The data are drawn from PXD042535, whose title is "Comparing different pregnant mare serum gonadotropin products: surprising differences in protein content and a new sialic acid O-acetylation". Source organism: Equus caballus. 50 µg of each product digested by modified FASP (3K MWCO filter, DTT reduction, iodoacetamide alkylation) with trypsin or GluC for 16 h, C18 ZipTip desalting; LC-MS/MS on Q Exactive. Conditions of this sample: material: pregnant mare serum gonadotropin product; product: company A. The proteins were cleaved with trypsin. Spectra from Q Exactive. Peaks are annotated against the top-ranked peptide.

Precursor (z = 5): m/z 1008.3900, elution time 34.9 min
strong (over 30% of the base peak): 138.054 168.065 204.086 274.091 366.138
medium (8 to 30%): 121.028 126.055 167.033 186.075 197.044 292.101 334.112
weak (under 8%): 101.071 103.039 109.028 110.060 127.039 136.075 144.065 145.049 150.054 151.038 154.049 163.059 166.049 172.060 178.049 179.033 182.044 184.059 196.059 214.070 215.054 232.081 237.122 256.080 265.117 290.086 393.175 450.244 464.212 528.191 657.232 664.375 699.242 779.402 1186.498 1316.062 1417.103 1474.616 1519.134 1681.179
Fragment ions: none
Peptide call: not identified